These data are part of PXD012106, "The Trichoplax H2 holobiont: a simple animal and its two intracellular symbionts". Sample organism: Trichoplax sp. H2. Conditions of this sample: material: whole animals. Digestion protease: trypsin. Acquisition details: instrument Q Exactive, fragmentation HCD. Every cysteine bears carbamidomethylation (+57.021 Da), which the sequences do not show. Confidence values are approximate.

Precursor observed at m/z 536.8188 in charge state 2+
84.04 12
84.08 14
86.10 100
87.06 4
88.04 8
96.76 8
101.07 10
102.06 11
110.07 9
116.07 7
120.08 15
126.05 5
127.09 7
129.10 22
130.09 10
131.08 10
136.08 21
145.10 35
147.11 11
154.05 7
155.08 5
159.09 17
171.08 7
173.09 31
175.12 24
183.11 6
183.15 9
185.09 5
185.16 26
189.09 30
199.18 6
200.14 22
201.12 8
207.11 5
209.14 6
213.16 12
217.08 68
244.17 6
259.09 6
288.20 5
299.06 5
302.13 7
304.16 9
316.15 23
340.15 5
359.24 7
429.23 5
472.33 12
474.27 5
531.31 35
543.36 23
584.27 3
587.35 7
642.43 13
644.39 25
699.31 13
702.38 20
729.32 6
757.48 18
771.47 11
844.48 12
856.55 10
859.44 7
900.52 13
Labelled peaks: 147.11 y1 +K, 531.31 y5, 644.39 y6 +L, 757.48 y7 +I, 856.55 y8 +V, 217.08 b2 +SE, 316.15 b3 +V, 429.23 b4 +I, 129.10 y1-H2O, 130.09 y1-NH3, 189.09 a2, 84.04 immonium E-H2O, 84.08 immonium K-NH3, 86.10 immonium L/I, 102.06 immonium E
ID: SEVILPSSLK - highly likely
Elemental formula: C48H85N11O16
Monoisotopic mass: 1071.6176 Da
Explained intensity: 43%
Cleavages seen: 5 of 9
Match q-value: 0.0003
Source protein: Protein transport protein Sec24B (TRIADDRAFT_29956, B3S654)
Residues whose order the peaks leave open: S1-E2, P6-L9
Probably mixed in: TAEEVAALIR, charge 2, m/z 536.80; its peaks: 173.09 b2, 175.12 y1, 288.20 y2, 302.13 b3, 472.33 y4, 543.36 y5, 642.43 y6, 771.47 y7, 900.52 y8